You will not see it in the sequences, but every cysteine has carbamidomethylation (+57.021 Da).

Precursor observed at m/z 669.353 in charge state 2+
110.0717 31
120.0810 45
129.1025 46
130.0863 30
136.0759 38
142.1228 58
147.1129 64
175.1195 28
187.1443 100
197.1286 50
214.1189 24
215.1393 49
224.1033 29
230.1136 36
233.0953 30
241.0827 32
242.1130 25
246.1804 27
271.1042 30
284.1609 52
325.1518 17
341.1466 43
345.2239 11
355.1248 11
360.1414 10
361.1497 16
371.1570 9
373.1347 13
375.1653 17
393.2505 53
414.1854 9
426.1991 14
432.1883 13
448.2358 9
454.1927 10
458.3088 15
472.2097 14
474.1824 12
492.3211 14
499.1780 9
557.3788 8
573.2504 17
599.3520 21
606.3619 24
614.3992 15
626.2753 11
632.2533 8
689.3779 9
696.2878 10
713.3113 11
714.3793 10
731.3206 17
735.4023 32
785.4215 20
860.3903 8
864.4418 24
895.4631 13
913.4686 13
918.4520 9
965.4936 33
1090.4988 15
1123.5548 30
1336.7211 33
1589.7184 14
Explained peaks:
mz,ion
120.08,immonium F
129.10,y1-H2O
130.09,y1-NH3
147.11,y1
187.14,a2
197.13,b2-H2O
214.12,NV internal
215.14,b2
246.18,y2
284.16,b3-H2O
355.12,EEN-H2O internal
360.14,TEE internal
373.13,EEN internal
393.25,y3
474.18,TEEN internal
492.32,y4
606.36,y5
735.40,y6
864.44,y7
965.49,y8
1123.55,y10
Interpretation: ITSATEENVFVK, 99%
Theoretical neutral mass: 1336.6874 Da
Intensity explained: 48%
Observed mass: 1336.691 Da

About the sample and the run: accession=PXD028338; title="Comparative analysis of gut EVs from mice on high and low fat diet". The sample was obtained from Mus musculus. The sample: material: small intestine-derived extracellular vesicles; treatment: high-fat diet; extract: ultracentrifugation and sucrose cushion EV pellet. The proteins were cleaved with trypsin. Mass spectrometer used: Q Exactive HF.